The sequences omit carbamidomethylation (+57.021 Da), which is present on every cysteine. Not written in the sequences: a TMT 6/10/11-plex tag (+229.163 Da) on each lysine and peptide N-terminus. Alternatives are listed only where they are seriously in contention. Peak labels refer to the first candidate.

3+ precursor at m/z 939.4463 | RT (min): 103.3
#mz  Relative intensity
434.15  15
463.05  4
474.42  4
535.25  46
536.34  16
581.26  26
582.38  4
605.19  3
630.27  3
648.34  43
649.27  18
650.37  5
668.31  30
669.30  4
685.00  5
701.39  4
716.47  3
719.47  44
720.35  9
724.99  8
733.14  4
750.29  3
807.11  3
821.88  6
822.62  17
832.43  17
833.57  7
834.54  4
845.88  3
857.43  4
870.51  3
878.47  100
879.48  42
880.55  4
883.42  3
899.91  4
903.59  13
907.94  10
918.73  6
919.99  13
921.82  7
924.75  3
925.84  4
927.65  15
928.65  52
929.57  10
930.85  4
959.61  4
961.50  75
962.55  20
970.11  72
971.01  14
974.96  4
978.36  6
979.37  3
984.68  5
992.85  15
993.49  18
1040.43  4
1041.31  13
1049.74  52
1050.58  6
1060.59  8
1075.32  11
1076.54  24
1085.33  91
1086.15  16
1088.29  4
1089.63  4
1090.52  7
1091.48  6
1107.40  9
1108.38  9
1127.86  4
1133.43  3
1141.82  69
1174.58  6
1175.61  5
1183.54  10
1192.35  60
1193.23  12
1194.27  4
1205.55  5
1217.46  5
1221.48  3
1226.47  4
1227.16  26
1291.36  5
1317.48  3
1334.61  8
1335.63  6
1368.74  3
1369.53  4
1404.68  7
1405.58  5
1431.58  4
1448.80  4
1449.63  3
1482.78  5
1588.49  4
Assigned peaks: 434.15 (y4); 535.25 (y5); 648.34 (y6); 719.47 (y7); 832.43 (y8); 961.50 (y9); 1060.59 (y10); 1174.58 (y11); 1334.61 (y12); 1448.80 (y13); 724.99 (y13 2+); 970.11 (y17 2+); 1075.32 (y19 2+); 581.26 (b3); 668.31 (b4); 878.47 (b6); 1090.52 (b8); 1205.55 (b9); 1368.74 (b10); 1482.78 (b11); 821.88 (b12 2+); 928.65 (b14 2+); 992.85 (b15 2+); 1049.74 (b16 2+); 1085.33 (b17 2+); 1141.82 (b18 2+); 1192.35 (b19 2+); 630.27 (y6-H2O); 701.39 (y7-H2O); 1183.54 (b19-H2O 2+ or b19-NH3 2+); 536.34 (y5 13C); 582.38 (b3 13C); 649.27 (y6 13C); 669.30 (b4 13C); 720.35 (y7 13C); 833.57 (y8 13C); 879.48 (b6 13C); 962.55 (y9 13C); 1175.61 (y11 13C); 1335.63 (y12 13C); 1449.63 (y13 13C)
Possible peptides:
#1 STYSPLPDDYNCNVELALTSDGR: 99%
PTMs: only the fixed ones | Chemical formula: C117[13C]4H187N30[15N]O44S | Matched intensity: 72% | Cleavages seen: 15 of 22 | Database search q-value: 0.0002 | Protein match: Large ribosomal subunit protein mL42 (MRPL42, Q9Y6G3) | Position in protein: 34-56 | Neutral mass: 2815.317 Da | Order not shown by the fragments: S1-Y3, P5-L6, P7-D8, S20-R23

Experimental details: Material from Homo sapiens was analysed. Sample details: fraction: 17. enzyme=trypsin. Spectra were acquired by CID fragmentation; the instrument was Orbitrap Fusion Lumos. MS2 resolution: low (0.5 m/z tolerance).